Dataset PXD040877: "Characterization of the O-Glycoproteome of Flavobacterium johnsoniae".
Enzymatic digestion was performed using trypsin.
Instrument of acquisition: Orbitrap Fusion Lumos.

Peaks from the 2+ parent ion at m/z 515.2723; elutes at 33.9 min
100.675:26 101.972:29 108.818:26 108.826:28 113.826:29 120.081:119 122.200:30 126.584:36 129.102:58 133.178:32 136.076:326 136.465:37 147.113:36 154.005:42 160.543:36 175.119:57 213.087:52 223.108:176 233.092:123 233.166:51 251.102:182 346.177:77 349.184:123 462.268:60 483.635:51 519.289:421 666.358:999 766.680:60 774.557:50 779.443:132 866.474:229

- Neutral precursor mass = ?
  (m/z − 1.00728) × 2 = 1028.530 Da.

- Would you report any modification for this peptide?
  No modification to report.

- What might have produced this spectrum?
  YSIFGISSR
Confidence: 99%

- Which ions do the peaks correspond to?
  {"666.358": "y6", "519.289": "y5", "136.076": "imm Y", "866.474": "y8", "251.102": "b2", "223.108": "a2", "779.443": "y7", "233.092": "b2-H2O", "349.184": "y3", "120.081": "imm F", "346.177": "b3-H2O", "462.268": "y4", "175.119": "y1"}

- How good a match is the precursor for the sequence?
  Error in ppm: +0.9 (calculated m/z 515.2718).

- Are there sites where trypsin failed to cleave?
  None were missed.

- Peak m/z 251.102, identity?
  m/z: 251.102 | Ion: b2 | Description: the first 2 residues (YS), charge 1+